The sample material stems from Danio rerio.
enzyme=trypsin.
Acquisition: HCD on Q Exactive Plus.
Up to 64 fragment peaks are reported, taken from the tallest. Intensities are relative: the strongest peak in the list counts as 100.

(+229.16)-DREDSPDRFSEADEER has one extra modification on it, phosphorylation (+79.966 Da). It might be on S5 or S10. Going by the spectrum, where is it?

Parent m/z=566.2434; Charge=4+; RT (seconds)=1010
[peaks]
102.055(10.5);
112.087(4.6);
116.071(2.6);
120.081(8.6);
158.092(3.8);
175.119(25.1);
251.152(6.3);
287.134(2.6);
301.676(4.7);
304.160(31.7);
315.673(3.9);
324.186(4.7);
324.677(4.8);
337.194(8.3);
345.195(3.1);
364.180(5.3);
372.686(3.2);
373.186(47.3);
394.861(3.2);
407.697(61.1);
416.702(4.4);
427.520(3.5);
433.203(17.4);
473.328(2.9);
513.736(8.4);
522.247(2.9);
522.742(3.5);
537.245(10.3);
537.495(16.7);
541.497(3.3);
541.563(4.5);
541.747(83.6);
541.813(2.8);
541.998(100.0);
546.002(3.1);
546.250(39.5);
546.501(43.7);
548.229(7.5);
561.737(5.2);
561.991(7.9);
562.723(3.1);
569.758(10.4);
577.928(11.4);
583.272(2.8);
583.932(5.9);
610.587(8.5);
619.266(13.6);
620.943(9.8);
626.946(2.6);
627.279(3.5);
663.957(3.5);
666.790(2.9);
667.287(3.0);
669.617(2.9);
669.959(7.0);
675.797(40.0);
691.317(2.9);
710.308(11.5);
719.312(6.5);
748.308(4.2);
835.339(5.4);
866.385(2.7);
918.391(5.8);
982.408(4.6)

The site that agrees with y(9) 2+ at 569.758, y(11) 2+ at 675.797 and y(7) at 835.339 is S5 and not S10. Modification site S5, peptide (+229.16)-DREDS(+79.97)PDRFSEADEER.

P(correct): 99%
Interpreted peaks:
102.06: E immonium
112.09: R-NH3 immonium
120.08: F immonium
158.09: y(1)-NH3
175.12: y(1)
251.15: b(2) 2+
287.13: y(2)-NH3
304.16: y(2)
315.67: b(3) 2+
345.20: b(1)
364.18: b(4)-H2O 2+
373.19: b(4) 2+
407.70: b(5)-H3PO4 2+
427.52: b(8) 3+
433.20: y(3)
513.74: b(7)-H3PO4 2+
541.75: p-H3PO4 4+
542.00: p-H3PO4 4+ M+1
548.23: y(4)
561.74: p-H2O 4+
561.99: p-H2O 4+ M+1
562.72: b(7) 2+
569.76: y(9) 2+
610.59: b(13) 3+
619.27: y(5)
666.79: y(11)-H2O 2+
667.29: y(11)-NH3 2+
675.80: y(11) 2+
710.31: y(12)-H3PO4 2+
748.31: y(6)
835.34: y(7)
866.39: b(13)-H3PO4 2+
982.41: y(8)